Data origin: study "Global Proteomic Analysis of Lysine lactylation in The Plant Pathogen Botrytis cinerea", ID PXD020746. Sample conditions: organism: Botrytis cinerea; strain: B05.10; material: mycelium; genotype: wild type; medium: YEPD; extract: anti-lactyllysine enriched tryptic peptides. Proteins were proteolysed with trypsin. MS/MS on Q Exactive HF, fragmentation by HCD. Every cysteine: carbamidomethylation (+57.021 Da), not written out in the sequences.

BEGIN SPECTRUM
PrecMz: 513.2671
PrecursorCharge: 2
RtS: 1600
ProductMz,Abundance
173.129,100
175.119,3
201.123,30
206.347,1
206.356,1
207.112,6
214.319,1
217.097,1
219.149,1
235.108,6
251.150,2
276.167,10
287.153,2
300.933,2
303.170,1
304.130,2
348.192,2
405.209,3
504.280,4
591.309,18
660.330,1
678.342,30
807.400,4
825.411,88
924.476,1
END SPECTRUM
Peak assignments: 175.119 [y(1) +R], 276.167 [y(2) +T], 405.209 [y(3) +E], 504.280 [y(4) +V], 591.309 [y(5) +S], 678.342 [y(6) +S], 825.411 [y(7) +F], 924.476 [y(8) +V], 201.123 [b(2) +TV], 348.192 [b(3) +F], 287.153 [y(5)-H2O 2+], 660.330 [y(6)-H2O], 807.400 [y(7)-H2O], 173.129 [a(2)], 207.112 [FS-CO internal], 217.097 [FS-H2O internal], 235.108 [FS internal]
Candidate sequences:
* TVFSSVETR, probability 99%
Mass error: +0.7 ppm
Intensity explained: 97%
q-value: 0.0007
Neutral mass: 1024.520 Da
Order taken from the database: none